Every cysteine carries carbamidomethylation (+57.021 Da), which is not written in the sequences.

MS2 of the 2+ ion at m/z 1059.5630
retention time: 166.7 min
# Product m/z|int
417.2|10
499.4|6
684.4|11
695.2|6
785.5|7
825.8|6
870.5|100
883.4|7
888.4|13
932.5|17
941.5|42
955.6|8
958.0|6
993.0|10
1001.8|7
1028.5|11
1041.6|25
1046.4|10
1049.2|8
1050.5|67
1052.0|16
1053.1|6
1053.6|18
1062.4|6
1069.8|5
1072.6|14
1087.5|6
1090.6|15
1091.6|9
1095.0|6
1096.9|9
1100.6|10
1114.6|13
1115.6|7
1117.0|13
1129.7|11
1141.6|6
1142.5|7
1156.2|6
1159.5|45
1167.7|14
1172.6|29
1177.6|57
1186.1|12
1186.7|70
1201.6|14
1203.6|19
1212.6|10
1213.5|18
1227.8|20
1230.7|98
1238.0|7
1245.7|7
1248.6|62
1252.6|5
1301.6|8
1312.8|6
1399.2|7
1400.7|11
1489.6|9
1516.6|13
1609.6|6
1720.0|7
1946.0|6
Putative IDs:
  DAVIGIDTFGTSAPGSLVLER (prob. 0.99)
Mods: none | Elemental formula: C93H152N24O32 | Calculated monoisotopic mass: 2117.1004 Da | Precursor mass error: +5.2 ppm | Share of listed intensity explained: 61% | Bonds covered: 10 of 20
Explained peaks: y3+ +LER = 417.2, y8+ = 870.5, y9+ +A = 941.5, y10+ +S = 1028.5, y11+ +T = 1129.7, y12+ +G = 1186.7, y17+ = 1720.0, b7+ = 684.4, b8+ +T = 785.5, b9+ +F = 932.5, b11+ +GT = 1090.6, b12+ +S = 1177.6, b13+ +A = 1248.6, b16+ +PGS = 1489.6, y4-NH3+ = 499.4, y20-H2O++ = 993.0, b11-H2O+ = 1072.6, b12-H2O+ = 1159.5, b13-H2O+ = 1230.7, p-H2O++ = 1050.5, b11+ 13C = 1091.6

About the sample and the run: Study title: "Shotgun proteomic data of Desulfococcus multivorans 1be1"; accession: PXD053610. The sample was obtained from Desulfococcus multivorans DSM 2059. The sample: strain: 1be1 (DSM 2059); material: cells; extract: whole-cell lysate, tryptic digest (soluble proteins, shotgun). The digest was prepared with trypsin. Analysis was carried out on Bruker Daltonics amaZon series. Low-resolution MS/MS; allow 0.5 m/z on fragment masses.